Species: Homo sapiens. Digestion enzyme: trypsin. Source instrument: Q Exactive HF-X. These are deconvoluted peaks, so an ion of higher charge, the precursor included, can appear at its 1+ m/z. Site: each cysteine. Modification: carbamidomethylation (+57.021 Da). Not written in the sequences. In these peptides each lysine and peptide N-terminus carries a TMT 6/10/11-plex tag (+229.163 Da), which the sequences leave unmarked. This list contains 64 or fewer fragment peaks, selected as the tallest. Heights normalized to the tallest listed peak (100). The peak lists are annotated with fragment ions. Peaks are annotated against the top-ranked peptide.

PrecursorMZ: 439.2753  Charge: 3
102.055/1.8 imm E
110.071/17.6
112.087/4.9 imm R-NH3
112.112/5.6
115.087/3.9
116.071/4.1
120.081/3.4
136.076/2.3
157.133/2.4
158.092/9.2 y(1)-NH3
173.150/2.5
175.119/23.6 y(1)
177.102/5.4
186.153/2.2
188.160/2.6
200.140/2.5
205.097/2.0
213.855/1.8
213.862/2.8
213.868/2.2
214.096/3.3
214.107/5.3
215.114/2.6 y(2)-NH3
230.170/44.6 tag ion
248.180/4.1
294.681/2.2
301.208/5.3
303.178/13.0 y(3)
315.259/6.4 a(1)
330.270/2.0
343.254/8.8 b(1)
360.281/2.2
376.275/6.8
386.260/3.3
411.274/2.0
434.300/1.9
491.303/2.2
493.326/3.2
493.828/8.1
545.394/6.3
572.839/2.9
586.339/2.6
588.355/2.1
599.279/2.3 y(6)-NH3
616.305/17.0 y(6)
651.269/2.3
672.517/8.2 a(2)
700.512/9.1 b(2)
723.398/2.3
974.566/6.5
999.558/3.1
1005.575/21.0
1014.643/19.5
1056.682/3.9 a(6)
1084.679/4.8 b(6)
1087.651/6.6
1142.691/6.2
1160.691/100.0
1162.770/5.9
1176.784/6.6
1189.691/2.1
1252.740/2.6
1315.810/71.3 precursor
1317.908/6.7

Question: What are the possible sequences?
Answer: LKPSEAGR
Chance of being right: 0.98

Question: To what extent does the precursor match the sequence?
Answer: The calculated m/z comes out at 439.2748, for an error of +1.2 ppm.

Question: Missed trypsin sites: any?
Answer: There are none.

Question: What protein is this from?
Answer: Macrophage colony-stimulating factor 1 receptor (CSF1R, P07333), residues 371 to 378.